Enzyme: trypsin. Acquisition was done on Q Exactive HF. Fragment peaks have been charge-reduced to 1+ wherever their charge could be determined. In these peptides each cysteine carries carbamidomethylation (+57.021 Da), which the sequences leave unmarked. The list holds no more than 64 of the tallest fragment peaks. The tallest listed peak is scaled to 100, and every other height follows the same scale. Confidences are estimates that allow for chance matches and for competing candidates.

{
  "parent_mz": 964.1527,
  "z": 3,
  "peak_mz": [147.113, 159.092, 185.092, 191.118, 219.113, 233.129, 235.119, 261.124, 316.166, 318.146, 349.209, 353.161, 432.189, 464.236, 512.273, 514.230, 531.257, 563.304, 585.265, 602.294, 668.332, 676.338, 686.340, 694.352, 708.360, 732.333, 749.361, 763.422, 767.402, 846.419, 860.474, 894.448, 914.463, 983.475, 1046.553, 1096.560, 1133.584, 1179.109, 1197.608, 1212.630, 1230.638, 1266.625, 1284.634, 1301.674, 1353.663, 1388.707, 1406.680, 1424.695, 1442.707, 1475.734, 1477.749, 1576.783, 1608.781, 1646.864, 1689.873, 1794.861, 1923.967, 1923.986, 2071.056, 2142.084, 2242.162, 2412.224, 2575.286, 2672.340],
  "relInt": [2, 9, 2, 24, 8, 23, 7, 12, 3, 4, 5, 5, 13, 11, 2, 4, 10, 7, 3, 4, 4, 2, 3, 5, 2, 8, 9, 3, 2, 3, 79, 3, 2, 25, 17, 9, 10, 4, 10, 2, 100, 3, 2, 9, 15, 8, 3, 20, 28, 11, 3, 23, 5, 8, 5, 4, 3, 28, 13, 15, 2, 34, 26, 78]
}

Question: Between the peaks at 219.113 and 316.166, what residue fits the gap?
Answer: Observed difference: 97.053. Matching residue: proline (P). Residue mass: 97.053.

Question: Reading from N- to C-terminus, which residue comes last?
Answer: It is lysine (K).

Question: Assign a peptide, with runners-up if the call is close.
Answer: AFPYGNVAFPHLTSSAPSWPSLVDTTK
Match confidence: 99%
Close rivals: none

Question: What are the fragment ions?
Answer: y1 +K = 147.113; y3 +TT = 349.209; y4 +D = 464.236; y5 +V = 563.304; y7 +SL = 763.422; y8 +P = 860.474; y9 +W = 1046.553; y10 +S = 1133.584; y11 +P = 1230.638; y12 +A = 1301.674; y13 +S = 1388.707; y14 +S = 1475.734; y15 +T = 1576.783; y16 +L = 1689.873; y18 +PH = 1923.986; y19 +F = 2071.056; y20 +A = 2142.084; y23 +GNV = 2412.224; y24 +Y = 2575.286; y25 +P = 2672.340; b2 +AF = 219.113; b3 +P = 316.166; b7 = 749.361; b13^2 = 708.360; y11-H2O = 1212.630; y13-NH3^2 = 686.340; y23-H2O^2 = 1197.608; b7-NH3 = 732.333; a2 = 191.118; PS internal = 185.092; PY-CO internal = 233.129; PH internal = 235.119; PY internal = 261.124; PYG internal = 318.146; PYGN internal = 432.189; PSLVD internal = 512.273; PYGNV internal = 531.257; PYGNVA internal = 602.294; Imm-W = 159.092

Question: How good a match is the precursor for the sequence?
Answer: m/z calculated: 964.1519. Resulting error: +0.9 ppm.

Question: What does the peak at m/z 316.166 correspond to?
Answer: m/z 316.166 is labelled b3, which refers to the first 3 residues (AFP), charge 1+.